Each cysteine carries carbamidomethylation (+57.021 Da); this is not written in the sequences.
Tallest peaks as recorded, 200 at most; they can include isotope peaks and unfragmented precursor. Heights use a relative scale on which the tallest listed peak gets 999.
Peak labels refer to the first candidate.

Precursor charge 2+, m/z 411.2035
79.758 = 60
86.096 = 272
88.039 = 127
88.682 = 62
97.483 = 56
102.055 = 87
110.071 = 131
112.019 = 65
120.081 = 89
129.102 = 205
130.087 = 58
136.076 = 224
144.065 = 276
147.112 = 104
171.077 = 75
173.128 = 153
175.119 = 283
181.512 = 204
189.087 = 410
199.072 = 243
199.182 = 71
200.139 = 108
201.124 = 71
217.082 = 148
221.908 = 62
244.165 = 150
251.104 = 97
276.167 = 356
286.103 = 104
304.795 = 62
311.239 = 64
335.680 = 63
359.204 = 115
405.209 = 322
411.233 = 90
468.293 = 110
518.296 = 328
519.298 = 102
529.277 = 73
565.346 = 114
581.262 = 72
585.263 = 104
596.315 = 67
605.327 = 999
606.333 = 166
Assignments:
* 86.096 = imm(L/I)
* 88.039 = a1+
* 102.055 = imm(E)
* 173.128 = int(SL-CO)
* 175.119 = y1+
* 189.087 = a2+
* 199.072 = b2-H2O+
* 201.124 = int(SL)
* 217.082 = b2+
* 276.167 = y2+
* 286.103 = b3-H2O+
* 405.209 = y3+
* 518.296 = y4+
* 519.298 = y4+ M+1
* 605.327 = y5+
* 606.333 = y5+ M+1
Interpretation: DTSLETR
Est. probability: 99%
Other possibilities: -
Modifications: none
Calculated mass: 820.3927 Da
Precursor error: -0.3 ppm
Cleavages seen: 5 of 6
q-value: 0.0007
Protein: Bifunctional purine biosynthesis protein ATIC (ATIC, P31939)
Taxon: Homo sapiens
Measured neutral mass: 820.392 Da

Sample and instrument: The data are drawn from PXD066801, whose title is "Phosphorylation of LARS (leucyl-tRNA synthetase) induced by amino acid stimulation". The sample under study is from Homo sapiens. Proteins were subjected to digestion with trypsin. Data were collected on Orbitrap Eclipse.